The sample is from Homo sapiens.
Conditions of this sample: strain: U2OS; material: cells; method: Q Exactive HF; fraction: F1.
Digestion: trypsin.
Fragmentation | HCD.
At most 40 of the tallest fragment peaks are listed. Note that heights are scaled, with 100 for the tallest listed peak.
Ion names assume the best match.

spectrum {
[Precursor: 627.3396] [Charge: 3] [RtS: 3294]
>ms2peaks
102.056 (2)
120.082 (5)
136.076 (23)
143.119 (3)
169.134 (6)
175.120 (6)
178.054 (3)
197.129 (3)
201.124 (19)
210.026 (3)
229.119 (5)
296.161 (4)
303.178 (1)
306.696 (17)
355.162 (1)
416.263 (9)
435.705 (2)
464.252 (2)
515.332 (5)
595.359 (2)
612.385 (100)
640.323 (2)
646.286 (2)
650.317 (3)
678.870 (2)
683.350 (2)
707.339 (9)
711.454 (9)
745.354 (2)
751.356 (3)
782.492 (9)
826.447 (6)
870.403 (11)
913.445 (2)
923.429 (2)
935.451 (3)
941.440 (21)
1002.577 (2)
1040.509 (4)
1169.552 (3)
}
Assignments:
mz,ion
612.385,y5
136.076,immonium Y
201.124,a2
306.696,y5^2
782.492,y7
416.263,y3
711.454,y6
826.447,y16^2
169.134,internal VP-CO
175.120,y1
229.119,b2
515.332,y4
296.161,internal PPT
1169.552,b12
197.129,internal VP
935.451,b10
595.359,y5-NH3
1002.577,y9
464.252,internal PPTPA
678.870,y13^2
102.056,immonium E
303.178,y2
355.162,internal PAGE
Best candidate: DLPPTPAGEGYAVPVIQR - very high
Modified residues: none; Share of listed intensity explained: 76%; Backbone bonds with an ion: 11 of 17; Protein's organism: Homo sapiens; Residues whose order the peaks leave open: D1-L2, P3-T5, P6-E9